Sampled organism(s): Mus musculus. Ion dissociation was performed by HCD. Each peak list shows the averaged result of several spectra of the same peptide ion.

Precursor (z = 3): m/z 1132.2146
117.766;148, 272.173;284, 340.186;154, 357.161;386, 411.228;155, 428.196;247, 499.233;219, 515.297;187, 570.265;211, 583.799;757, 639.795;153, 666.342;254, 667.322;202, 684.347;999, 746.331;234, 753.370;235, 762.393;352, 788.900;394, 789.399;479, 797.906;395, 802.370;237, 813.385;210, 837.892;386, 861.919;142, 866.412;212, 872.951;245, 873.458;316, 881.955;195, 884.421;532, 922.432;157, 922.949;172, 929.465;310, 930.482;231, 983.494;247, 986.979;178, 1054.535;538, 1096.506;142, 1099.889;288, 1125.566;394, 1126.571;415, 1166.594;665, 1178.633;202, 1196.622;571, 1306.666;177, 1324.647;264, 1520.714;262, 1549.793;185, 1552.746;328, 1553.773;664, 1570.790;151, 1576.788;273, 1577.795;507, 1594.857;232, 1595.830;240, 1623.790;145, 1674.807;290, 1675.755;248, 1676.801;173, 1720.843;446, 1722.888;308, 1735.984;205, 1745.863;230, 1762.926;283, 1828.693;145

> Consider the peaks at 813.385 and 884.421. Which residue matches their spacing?
The spacing of 71.036 matches alanine (A), whose residue mass is 71.037.

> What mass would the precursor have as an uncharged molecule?
That works out to 3393.622 Da: (m/z − 1.00728) × 3.

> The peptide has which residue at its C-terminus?
Arginine, R.

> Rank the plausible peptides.
[iTRAQ4plex]-LGAEEERPGT[Phospho]PELAPAPMQAAAVAEPMPSPR, probability 0.99

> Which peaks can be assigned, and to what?
y2 = 272.17, y6 = 684.35, y7 = 813.39, y8 = 884.42, y9 = 983.49, y10 = 1054.54, y11 = 1125.57, y12 = 1196.62, y13 = 1324.65, y15 = 1552.75, y16 = 1623.79, y17 = 1720.84, b4 = 515.30, b7 = 929.47, b13++ = 802.37, b14 = 1674.81, b14++ = 837.89, y5-NH3 = 570.27, y6-H2O = 666.34, y6-NH3 = 667.32, y8-H2O = 866.41, y13-H2O = 1306.67, b10-H3PO4 = 1166.59, b10-H3PO4++ = 583.80, b13-H3PO4++ = 753.37, b14-H3PO4 = 1576.79, b14-H3PO4++ = 788.90, b16-H3PO4++ = 872.95, b18-H3PO4++ = 986.98, internal PEL = 340.19, internal PMQ = 357.16, internal PELA = 411.23, internal APMQ = 428.20, internal PMQAA = 499.23, b14-H3PO4++ isotope = 789.40, b16-H3PO4++ isotope = 873.46, b7 isotope = 930.48, y11 isotope = 1126.57, b14-H3PO4 isotope = 1577.80

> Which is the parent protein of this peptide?
SH3 and multiple ankyrin repeat domains protein 3 (Shank3, Q4ACU6), residues 1225 to 1255.

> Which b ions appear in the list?
b4, b7, b13 and b14.

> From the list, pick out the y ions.
y2, y6, y7, y8, y9, y10, y11, y12, y13, y15, y16 and y17.